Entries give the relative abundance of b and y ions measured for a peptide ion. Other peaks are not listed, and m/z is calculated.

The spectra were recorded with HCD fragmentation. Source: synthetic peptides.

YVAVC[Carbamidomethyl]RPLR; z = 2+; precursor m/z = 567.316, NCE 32
• 175.1190/100 "y1"
• 263.1390/84 "b2"
• 334.1761/62 "b3"
• 351.1974/4 "y5^2"
• 385.2558/49 "y3"
• 400.7316/7 "y6^2"
• 433.2445/7 "b4"
• 436.2502/47 "y7^2"
• 485.7844/33 "y8^2"
• 701.3875/11 "y5"
• 749.3763/25 "b6"
• 800.4559/9 "y6"
• 871.4930/36 "y7"
• 959.5131/44 "b8"
• 970.5615/5 "y8"

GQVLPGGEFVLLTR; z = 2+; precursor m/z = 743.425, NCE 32
• 175.1190/2 "y1"
• 186.0873/46 "b2"
• 276.1666/2 "y2"
• 285.1557/47 "b3"
• 389.2507/1 "y3"
• 398.2398/3 "b4"
• 502.3347/2 "y4"
• 544.8086/18 "y10^2"
• 601.3506/4 "y11^2"
• 748.4716/4 "y6"
• 934.5356/4 "y8"
• 991.5571/10 "y9"
• 1088.6099/100 "y10"
• 1201.6940/8 "y11"
• 1300.7623/4 "y12"

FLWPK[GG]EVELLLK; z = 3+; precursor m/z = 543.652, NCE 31
• 147.1128/10 "y1"
• 260.1969/13 "y2"
• 261.1598/23 "b2"
• 373.2809/6 "y3"
• 447.2391/7 "b3"
• 486.3650/8 "y4"
• 543.3319/6 "y8^2"
• 544.2918/2 "b4"
• 591.8583/100 "y9^2"
• 615.4076/15 "y5"
• 684.8979/70 "y10^2"
• 714.4760/14 "y6"
• 843.5186/13 "y7"
• 915.4723/1 "b6"
• 1085.6565/3 "y8"
• 1182.7092/4 "y9"

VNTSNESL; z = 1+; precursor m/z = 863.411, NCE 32
• 132.1019/9 "y1"
• 214.1186/100 "b2"
• 219.1339/17 "y2"
• 315.1663/64 "b3"
• 348.1765/12 "y3"
• 402.1983/18 "b4"
• 462.2195/14 "y4"
• 516.2413/17 "b5"
• 549.2515/8 "y5"
• 645.2839/59 "b6"
• 650.2991/14 "y6"
• 732.3159/13 "b7"

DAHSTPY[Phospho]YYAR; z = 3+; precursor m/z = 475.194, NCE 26
• 175.1190/10 "y1"
• 205.1133/3 "y3^2"
• 246.1561/28 "y2"
• 286.6450/11 "y4^2"
• 305.1350/8 "b6^2"
• 324.1302/10 "b3"
• 409.2194/55 "y3"
• 411.1623/5 "b4"
• 426.6498/6 "b7^2"
• 456.6862/100 "y6^2"
• 508.1815/1 "b8^2"
• 512.2100/24 "b5"
• 572.2827/67 "y4"
• 609.2627/7 "b6"
• 815.3124/21 "y5"
• 852.2924/23 "b7"
• 912.3652/5 "y6"
• 1015.3557/6 "b8"

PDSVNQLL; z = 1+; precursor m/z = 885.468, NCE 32
• 132.1019/11 "y1"
• 213.0870/33 "b2"
• 300.1190/100 "b3"
• 399.1874/51 "b4"
• 513.2303/77 "b5"
• 641.2889/97 "b6"